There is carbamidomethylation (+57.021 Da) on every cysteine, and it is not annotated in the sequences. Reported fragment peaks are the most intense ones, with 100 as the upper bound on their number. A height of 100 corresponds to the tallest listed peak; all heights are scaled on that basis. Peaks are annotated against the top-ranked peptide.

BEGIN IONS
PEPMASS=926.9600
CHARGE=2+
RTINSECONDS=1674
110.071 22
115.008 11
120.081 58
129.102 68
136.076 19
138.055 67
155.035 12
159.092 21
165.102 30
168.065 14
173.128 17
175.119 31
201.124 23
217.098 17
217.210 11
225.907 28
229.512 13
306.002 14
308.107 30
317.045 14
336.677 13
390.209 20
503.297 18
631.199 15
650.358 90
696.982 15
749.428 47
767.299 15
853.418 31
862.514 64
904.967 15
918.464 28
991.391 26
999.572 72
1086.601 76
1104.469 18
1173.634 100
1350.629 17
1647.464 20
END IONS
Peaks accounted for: y1 at 175.119, y3 at 390.209, y4 at 503.297, y5 at 650.358, y6 at 749.428, y7 at 862.514, y8 at 999.572, y9 at 1086.601, y10 at 1173.634, y14²⁺ at 853.418, b2 at 308.107, b6 at 767.299, b8 at 991.391, b9 at 1104.469, immonium H at 110.071, immonium F at 120.081
Call: FCEDKSSHLVFINTR (90%)
Mods: only the fixed ones
Elemental formula: C81H125N23O25S
Bond coverage: 11 of 14
Order not shown by the fragments: E3-K5, N13-T14

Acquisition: Sampled organism(s): Homo sapiens. Conditions of this sample: material: urine; clinical group: healthy; extract: protein fraction (ultrafiltration retentate, digested); fraction: fraction 7-9; method: LC-MS/MS, Q Exactive. Tandem mass spectra were obtained by HCD.